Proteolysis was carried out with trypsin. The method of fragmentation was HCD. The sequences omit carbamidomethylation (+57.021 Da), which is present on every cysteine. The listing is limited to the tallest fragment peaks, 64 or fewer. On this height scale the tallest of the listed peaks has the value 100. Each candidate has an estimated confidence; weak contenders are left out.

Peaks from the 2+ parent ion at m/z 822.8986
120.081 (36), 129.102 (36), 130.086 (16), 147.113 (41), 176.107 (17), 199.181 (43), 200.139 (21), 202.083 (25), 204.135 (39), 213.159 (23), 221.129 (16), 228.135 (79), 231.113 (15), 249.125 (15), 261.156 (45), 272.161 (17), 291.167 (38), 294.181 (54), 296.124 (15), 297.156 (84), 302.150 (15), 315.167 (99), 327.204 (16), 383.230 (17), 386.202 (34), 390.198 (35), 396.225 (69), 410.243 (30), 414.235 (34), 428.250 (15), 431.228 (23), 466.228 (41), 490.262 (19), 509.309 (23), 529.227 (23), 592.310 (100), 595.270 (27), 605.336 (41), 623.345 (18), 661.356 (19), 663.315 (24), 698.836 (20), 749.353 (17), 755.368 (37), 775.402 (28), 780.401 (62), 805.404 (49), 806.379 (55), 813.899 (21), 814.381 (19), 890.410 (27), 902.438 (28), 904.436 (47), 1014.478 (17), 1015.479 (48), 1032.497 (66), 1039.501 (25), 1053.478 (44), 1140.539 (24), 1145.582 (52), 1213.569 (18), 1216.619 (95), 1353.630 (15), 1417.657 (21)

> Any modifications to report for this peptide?
No, nothing to report.

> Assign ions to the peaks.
[(147.113, "y1+ +K"), (204.135, "y2+ +G"), (291.167, "y3+ +S"), (592.310, "y6+ +PGF"), (755.368, "y7+ +Y"), (902.438, "y8+ +F"), (1039.501, "y9+ +H"), (1140.539, "y10+ +T"), (663.315, "y12++ +GQ"), (698.836, "y13++ +A"), (749.353, "y14++ +T"), (249.125, "b2+ +FT"), (890.410, "b8+"), (1053.478, "b9+ +Y"), (129.102, "y1-H2O+"), (130.086, "y1-NH3+"), (231.113, "b2-H2O+"), (302.150, "b3-H2O+"), (595.270, "b11-H2O++"), (221.129, "a2+"), (813.899, "prec-H2O++"), (814.381, "prec-NH3++"), (120.081, "imm. F")]

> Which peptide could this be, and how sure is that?
FTAGQTHFYPGFSGK
Assignment confidence: 99%
Also possible: none found
Probable second peptide in the scan: INSIAIQENGTIEGGK, charge 2, m/z 822.44; its peaks: b2+ 228.135, y3+ 261.156, b3+ 315.167, y4+ 390.198, b4+ 428.250, y7+ 661.356, y9+ 904.436, y10+ 1032.497, y11+ 1145.582, y12+ 1216.619